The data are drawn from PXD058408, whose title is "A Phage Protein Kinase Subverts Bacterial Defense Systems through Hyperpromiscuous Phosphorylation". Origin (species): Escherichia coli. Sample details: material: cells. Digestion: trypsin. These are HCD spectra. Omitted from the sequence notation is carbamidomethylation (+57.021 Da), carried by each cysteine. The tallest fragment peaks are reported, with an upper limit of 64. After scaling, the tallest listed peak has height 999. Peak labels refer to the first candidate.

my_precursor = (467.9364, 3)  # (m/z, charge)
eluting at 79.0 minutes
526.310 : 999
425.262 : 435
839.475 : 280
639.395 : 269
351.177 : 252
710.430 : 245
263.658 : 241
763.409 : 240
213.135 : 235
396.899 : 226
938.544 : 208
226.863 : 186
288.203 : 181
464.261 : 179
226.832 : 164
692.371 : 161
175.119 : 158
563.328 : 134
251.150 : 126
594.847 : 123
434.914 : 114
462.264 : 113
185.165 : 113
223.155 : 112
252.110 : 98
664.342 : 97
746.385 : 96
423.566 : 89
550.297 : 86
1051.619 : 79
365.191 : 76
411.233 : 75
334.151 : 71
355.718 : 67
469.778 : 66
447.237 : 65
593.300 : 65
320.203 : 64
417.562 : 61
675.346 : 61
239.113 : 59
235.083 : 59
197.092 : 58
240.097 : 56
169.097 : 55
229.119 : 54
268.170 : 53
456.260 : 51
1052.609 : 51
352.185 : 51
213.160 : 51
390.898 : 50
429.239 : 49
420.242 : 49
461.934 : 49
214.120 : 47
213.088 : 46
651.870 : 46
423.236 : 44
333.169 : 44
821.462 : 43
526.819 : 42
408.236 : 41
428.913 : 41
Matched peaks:
mz,ion
175.119,y1
288.203,y2
425.262,y3
213.135,y3 2+
526.310,y4
263.658,y4 2+
639.395,y5
320.203,y5 2+
710.430,y6
355.718,y6 2+
839.475,y7
420.242,y7 2+
938.544,y8
469.778,y8 2+
1051.619,y9
594.847,y10 2+
396.899,y10 3+
651.870,y11 2+
434.914,y11 3+
214.120,b2
351.177,b3
464.261,b4
563.328,b5
692.371,b6
763.409,b7
408.236,y3-NH3
821.462,y7-H2O
411.233,y7-H2O 2+
197.092,b2-NH3
333.169,b3-H2O
334.151,b3-NH3
447.237,b4-NH3
675.346,b6-NH3
746.385,b7-NH3
461.934,precursor-H2O 3+
462.264,precursor-NH3 3+
185.165,internal LV-CO
213.160,internal LV
223.155,internal HL-CO
229.119,internal VE
239.113,internal TH
251.150,internal HL
252.110,internal NH
365.191,internal NHL
423.236,internal ALTH
Match: VNHLVEALTHLR (near certain, 99%)
Explained intensity: 83%; From protein: tRNA modification GTPase MnmE (mnmE, Q8XB41); Species: Escherichia coli; Observed mass: 1400.787 Da